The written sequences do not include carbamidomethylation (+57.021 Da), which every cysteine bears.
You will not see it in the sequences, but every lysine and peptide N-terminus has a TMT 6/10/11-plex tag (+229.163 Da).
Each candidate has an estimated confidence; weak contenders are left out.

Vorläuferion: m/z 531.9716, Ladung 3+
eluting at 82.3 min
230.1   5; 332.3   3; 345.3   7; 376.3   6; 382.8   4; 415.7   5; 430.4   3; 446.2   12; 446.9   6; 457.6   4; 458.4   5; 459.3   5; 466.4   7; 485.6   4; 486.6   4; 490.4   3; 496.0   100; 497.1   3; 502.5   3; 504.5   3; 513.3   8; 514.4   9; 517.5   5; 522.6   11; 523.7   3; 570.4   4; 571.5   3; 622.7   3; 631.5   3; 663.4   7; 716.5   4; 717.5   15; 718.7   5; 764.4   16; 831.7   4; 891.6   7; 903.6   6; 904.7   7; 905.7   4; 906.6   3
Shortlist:
1. LVQFITGM[Oxidation]GNIR | 0.90
Mods: oxidation on M8; Monoisotopic mass: 1592.8911 Da; Precursor error: +1.1 ppm; Matched intensity: 23%; Cleavages seen: 5 of 11; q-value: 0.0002; Measured neutral mass: 1592.893 Da
Peak identities:
  230.1 y4²⁺
  663.4 y6
  332.3 y6²⁺
  764.4 y7
  382.8 y7²⁺
  513.3 y9²⁺
  570.4 b3
  717.5 b4
  466.4 b6²⁺
  718.7 b4+i

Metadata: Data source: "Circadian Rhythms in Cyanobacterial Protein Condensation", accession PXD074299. Sample organism: Synechococcus elongatus PCC 7942 = FACHB-805. The study asks how the circadian clock controls glycogen metabolism in the cyanobacterium Synechococcus elongatus PCC 7942, focusing on rhythmic condensation of glycogen synthase GlgA. Cells collected at dawn and dusk were separated into insoluble pellet and soluble supernatant fractions, and their proteomes were compared by TMT-labelled quantitative proteomics. Experimental condition: strain: PCC 7942; time: dusk; extract: insoluble pellet fraction. The proteins were cleaved with trypsin. The spectra come from Orbitrap Fusion Lumos, and fragmentation was by CID. MS2 resolution: low (0.5 m/z tolerance).